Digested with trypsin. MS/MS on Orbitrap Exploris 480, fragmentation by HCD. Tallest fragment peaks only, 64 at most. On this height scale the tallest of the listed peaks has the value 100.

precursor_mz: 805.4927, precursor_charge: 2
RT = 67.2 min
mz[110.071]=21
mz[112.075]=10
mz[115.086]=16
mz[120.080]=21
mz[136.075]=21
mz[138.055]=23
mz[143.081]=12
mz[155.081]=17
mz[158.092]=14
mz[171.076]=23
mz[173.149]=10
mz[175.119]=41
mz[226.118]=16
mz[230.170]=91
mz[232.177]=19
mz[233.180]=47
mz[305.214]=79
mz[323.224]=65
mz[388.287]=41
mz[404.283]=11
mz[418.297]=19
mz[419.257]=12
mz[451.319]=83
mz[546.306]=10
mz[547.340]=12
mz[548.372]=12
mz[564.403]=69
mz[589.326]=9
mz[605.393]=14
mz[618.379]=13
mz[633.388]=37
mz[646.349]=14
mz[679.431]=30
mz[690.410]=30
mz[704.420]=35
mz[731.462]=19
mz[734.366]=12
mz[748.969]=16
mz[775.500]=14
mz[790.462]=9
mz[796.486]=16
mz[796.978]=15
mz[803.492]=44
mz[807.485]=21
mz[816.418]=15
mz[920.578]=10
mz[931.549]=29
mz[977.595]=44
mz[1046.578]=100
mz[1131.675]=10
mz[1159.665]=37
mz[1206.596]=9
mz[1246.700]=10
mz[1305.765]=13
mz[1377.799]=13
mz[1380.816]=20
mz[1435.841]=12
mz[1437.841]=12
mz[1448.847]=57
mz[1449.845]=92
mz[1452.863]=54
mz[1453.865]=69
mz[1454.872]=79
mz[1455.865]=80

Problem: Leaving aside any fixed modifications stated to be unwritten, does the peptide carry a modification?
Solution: Affirmative: acetylation on the N-terminus, a TMTpro tag on K3 and a TMTpro tag on K9.

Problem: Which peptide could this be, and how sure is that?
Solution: (ac)-ASK(tmtpro)GLQDLK(tmtpro) (0.99)

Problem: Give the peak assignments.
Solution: 451.319 y1, 564.403 y2, 679.431 y3, 807.485 y4, 920.578 y5, 977.595 y6, 748.969 y8 2+, 633.388 b3, 690.410 b4, 803.492 b5, 931.549 b6, 1046.578 b7, 1159.665 b8, 790.462 y4-NH3, 605.393 a3, 775.500 a5, 1131.675 a8, 796.486 prec-H2O 2+, 796.978 prec-NH3 2+, 305.214 intact tag

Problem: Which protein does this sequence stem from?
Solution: Adipogenesis regulatory factor (ADIRF, Q15847), residues 2 to 10.

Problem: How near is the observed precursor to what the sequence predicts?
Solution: We calculate m/z 805.4921, so the error is +0.8 ppm.

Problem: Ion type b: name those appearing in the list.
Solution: b3, b4, b5, b6, b7 and b8.

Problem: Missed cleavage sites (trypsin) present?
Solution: Missed sites: 1, after K3.